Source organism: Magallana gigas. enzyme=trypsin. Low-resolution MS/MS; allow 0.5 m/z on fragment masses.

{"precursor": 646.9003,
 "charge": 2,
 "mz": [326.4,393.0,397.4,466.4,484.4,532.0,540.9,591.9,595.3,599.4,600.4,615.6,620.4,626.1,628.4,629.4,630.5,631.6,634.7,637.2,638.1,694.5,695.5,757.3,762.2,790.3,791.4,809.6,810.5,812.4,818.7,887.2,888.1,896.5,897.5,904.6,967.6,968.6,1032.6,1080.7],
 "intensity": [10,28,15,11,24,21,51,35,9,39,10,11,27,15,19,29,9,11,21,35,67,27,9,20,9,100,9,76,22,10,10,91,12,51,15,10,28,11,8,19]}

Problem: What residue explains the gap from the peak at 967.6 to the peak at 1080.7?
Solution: Gap of 113.1 observed, consistent with residue mass 113.1 for leucine or isoleucine (L/I).

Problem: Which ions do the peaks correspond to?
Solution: y7 = 809.6; p-H2O²⁺ = 638.1; y8 = 896.5; y10²⁺ = 540.9; y5 = 599.4; y9 = 967.6; b7 = 694.5; b5 = 484.4; y7 isotope = 810.5; y10 = 1080.7; y8 isotope = 897.5; b4 = 397.4; b5-H2O = 466.4; y9 isotope = 968.6; y5 isotope = 600.4; b3 = 326.4; b9 = 904.6; b7 isotope = 695.5; b10 = 1032.6

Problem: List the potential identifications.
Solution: VIIASPLPLQNK, 99%

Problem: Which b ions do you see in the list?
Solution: b3, b4, b5, b7, b9 and b10.

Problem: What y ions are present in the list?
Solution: y5, y7, y8, y9 and y10.

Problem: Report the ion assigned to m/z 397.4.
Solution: m/z 397.4 represents b4, namely the first 4 residues (VIIA), charge 1+.

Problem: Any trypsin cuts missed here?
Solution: There are none.